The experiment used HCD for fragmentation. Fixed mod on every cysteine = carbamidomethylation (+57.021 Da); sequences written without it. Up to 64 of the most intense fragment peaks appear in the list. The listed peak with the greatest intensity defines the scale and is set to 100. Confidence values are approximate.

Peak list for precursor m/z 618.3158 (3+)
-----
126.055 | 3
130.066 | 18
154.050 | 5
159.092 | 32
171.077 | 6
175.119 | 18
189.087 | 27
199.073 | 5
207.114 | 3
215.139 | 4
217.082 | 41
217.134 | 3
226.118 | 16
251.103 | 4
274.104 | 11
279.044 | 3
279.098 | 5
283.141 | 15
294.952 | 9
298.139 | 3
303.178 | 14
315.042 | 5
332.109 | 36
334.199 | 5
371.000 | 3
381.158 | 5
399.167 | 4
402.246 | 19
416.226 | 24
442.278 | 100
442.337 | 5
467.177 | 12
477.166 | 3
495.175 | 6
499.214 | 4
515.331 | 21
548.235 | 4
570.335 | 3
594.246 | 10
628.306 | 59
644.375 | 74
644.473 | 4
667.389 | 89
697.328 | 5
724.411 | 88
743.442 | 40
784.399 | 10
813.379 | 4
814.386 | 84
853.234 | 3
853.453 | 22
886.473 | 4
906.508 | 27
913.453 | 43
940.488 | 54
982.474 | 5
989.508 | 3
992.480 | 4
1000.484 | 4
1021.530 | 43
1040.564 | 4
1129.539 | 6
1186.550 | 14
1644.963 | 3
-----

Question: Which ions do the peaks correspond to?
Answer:
  159.092 immonium W
  171.077 int. ST-H2O
  175.119 y1
  189.087 int. ST
  199.073 int. SE-H2O
  217.082 int. SE
  226.118 int. PQ
  274.104 int. SEG
  283.141 int. GPQ
  334.199 y6++
  399.167 int. PDW
  416.226 b4
  442.278 y4
  570.335 y5
  628.306 b6
  667.389 y6
  697.328 b13-H2O++
  724.411 y7
  814.386 b7
  853.453 y8
  913.453 b8
  940.488 y9
  982.474 b9-H2O
  1000.484 b9
  1129.539 b10
  1186.550 b11

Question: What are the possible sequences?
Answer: RASTPDWVSEGPQPGLR - 99%